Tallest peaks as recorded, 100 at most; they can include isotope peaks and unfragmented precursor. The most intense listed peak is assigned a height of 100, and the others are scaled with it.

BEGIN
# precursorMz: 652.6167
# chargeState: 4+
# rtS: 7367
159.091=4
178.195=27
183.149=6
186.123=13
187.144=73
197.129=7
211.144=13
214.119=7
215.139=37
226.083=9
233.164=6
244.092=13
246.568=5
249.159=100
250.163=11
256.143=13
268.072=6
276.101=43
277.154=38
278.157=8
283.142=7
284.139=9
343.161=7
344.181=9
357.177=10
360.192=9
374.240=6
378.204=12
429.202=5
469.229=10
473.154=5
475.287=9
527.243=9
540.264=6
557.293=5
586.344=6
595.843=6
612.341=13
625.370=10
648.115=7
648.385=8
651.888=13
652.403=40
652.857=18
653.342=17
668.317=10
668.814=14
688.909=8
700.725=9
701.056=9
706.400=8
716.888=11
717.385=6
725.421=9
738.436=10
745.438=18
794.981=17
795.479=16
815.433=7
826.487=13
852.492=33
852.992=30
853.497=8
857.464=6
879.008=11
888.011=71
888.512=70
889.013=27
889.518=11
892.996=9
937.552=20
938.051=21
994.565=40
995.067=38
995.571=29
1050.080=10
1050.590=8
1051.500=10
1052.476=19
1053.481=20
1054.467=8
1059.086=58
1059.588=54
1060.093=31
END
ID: YLTLENVADLVRPSPLTLHTVQK
ID confidence: 99%
Precursor error: -2.1 ppm
Share of listed intensity explained: 72%
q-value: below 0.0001
Species: Homo sapiens
Peak labels:
* 374.240 = y3+
* 475.287 = y4+
* 612.341 = y5+
* 725.421 = y6+
* 826.487 = y7+
* 688.909 = y12++
* 738.436 = y13++
* 794.981 = y14++
* 852.492 = y15++
* 888.011 = y16++
* 937.552 = y17++
* 625.370 = y17+++
* 994.565 = y18++
* 1059.086 = y19++
* 706.400 = y19+++
* 277.154 = b2+
* 378.204 = b3+
* 879.008 = y16-H2O++
* 1050.080 = y19-H2O++
* 360.192 = b3-H2O+
* 815.433 = b7-H2O+
* 249.159 = a2+
* 648.115 = parent-H2O++++
* 183.149 = int(PL-CO)
* 186.123 = int(NV-CO)
* 187.144 = int(LT-CO)
* 197.129 = int(LT-H2O)
* 211.144 = int(PL)
* 214.119 = int(NV)
* 215.139 = int(LT)
* 226.083 = int(EN-H2O)
* 244.092 = int(EN)
* 343.161 = int(ENV)
* 344.181 = int(TLE)
* 357.177 = int(LEN)
* 250.163 = a2+ isotope
* 278.157 = b2+ isotope
* 795.479 = y14++ isotope
* 852.992 = y15++ isotope
* 853.497 = y15++ 2nd isotope
* 888.512 = y16++ isotope
* 889.013 = y16++ 2nd isotope
* 889.518 = y16++ 3rd isotope
* 938.051 = y17++ isotope
* 995.067 = y18++ isotope
* 995.571 = y18++ 2nd isotope
* 1050.590 = y19-H2O++ isotope
* 1059.588 = y19++ isotope
* 1060.093 = y19++ 2nd isotope

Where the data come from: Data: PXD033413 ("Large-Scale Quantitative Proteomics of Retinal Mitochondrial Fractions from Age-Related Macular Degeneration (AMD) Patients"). The sample was prepared from Homo sapiens. Sample details: material: retinal pigment epithelium, organelle-enriched fraction; clinical group: no AMD (Minnesota Grading System stage 1). Protease for the digest: trypsin. Instrument of acquisition: Orbitrap Fusion Lumos.